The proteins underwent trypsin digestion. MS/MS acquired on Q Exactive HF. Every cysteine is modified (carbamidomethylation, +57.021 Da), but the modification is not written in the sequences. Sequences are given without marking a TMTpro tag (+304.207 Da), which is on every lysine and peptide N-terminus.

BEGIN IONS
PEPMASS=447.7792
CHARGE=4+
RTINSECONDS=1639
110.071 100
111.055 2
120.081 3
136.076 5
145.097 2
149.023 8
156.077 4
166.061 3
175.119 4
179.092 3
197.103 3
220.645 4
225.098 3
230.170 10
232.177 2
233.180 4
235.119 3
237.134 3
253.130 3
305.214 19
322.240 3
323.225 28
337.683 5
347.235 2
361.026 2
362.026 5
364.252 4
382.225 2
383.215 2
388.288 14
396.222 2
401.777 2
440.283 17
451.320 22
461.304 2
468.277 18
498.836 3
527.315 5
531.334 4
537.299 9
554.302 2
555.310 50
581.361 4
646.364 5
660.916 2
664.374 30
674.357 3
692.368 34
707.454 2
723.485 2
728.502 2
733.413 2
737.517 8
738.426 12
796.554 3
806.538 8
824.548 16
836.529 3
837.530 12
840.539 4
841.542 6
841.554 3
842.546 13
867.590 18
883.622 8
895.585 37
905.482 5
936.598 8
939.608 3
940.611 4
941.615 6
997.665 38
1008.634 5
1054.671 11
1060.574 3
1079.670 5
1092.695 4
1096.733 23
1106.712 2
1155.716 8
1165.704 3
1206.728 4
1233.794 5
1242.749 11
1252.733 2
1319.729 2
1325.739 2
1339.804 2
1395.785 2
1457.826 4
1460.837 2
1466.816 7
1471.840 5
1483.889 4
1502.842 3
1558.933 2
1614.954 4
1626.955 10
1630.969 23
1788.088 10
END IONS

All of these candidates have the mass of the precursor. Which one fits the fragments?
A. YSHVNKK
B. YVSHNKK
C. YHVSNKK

Answer: A
b and y ions with a match: 11 for A, 7 for B and 7 for C.

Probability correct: 99%
Ions assigned: imm H at 110.071 | imm Y at 136.076 | int SH-CO at 197.103 | int SH at 225.098 | int HV at 237.134 | cleaved tag at 305.214 | b(3)-H2O^2 at 337.683 | b(4)^2 at 396.222 | a(1) at 440.283 | y(1) at 451.320 | b(1) at 468.277 | a(2) at 527.315 | b(2)-H2O at 537.299 | b(2) at 555.310 | y(6)^2 at 660.916 | a(3) at 664.374 | b(3)-H2O at 674.357 | b(3) at 692.368 | y(2) at 883.622 | b(5) at 905.482 | y(3) at 997.665 | y(4) at 1096.733 | y(5) at 1233.794 | precursor at 1788.088